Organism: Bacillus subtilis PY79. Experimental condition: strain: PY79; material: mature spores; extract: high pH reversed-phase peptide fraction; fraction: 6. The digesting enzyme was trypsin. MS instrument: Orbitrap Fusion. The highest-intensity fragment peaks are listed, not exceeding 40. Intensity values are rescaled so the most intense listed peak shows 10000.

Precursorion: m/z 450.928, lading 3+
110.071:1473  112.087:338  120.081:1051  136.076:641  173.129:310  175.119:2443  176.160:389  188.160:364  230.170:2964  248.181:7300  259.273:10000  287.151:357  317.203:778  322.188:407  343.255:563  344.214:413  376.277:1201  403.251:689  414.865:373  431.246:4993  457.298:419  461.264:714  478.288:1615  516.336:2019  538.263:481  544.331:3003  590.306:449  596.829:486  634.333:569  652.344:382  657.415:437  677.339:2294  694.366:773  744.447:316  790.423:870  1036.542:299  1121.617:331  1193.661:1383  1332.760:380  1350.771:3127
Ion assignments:
175.12	y_1
478.29	y_3
694.37	y_5
317.20	b_1
431.25	b_2
544.33	b_3
657.42	b_4
744.45	b_5
461.26	y_3-NH3
590.31	y_4-NH3
677.34	y_5-NH3
790.42	y_6-NH3
403.25	a_2
516.34	a_3
1350.77	prec
112.09	imm. R-NH3
120.08	imm. F
230.17	tag ion
Peptide: (+229.16)-SNLLSEFRR
Assignment confidence: very strong, 99%
Modified residues: a TMT 6/10/11-plex tag on the N-terminus
Cleavages seen: 7 of 8
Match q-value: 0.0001
From protein: Putative teichuronic acid biosynthesis glycosyltransferase TuaH (tuaH, O32267)
Species: Bacillus subtilis
Measured neutral mass: 1349.762 Da